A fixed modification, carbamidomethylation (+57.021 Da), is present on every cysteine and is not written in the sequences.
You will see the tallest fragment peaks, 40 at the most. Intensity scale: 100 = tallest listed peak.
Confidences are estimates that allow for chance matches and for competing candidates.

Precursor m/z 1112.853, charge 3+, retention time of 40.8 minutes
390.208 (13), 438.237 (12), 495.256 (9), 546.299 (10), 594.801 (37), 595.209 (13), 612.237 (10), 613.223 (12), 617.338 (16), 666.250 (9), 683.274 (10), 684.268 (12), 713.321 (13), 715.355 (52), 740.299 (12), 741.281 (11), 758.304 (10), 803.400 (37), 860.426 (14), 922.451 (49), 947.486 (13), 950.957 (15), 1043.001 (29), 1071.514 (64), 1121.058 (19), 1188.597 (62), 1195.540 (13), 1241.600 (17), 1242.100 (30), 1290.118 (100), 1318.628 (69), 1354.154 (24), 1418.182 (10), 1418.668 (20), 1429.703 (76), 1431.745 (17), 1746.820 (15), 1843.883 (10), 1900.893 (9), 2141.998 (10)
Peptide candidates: {"GNDGASGAAGPP[+15.9949]GAVGPSGP[+15.9949]P[+15.9949]GFP[+15.9949]GAP[+15.9949]GAKGEAGVAGSR": "35%", "none of these": "65%"}
Neutral mass: 3335.537 Da
Annotated peaks:
390.208 13 y4
438.237 12 ?
495.256 9 internal PP[+15.9949]GAVG
546.299 10 y6
594.801 37 ?
595.209 13 ?
612.237 10 b8-H2O
613.223 12 b8-NH3
617.338 16 y7
666.250 9 ?
683.274 10 b9-H2O
684.268 12 ?
713.321 13 ?
715.355 52 ?
740.299 12 b10-H2O
741.281 11 b10-NH3
758.304 10 b10
803.400 37 y9
860.426 14 ?
922.451 49 y20++
947.486 13 ?
950.957 15 y21++
1043.001 29 y23++
1071.514 64 y24++
1121.058 19 y25++
1188.597 62 ?
1195.540 13 b15
1241.600 17 y28++
1242.100 30 y28++ isotope
1290.118 100 y29++
1318.628 69 y30++
1354.154 24 y31++
1418.182 10 y33++
1418.668 20 ?
1429.703 76 ?
1431.745 17 ?
1746.820 15 ?
1843.883 10 y20
1900.893 9 y21
2141.998 10 y24

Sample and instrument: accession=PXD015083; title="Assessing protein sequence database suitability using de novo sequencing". The sample: organism: Leucoraja erinacea (little skate); material: ampullae of Lorenzini hydrogel; extract: tryptic digest, MCX solid phase extraction. Cleaved with trypsin. Precursors were fragmented using HCD.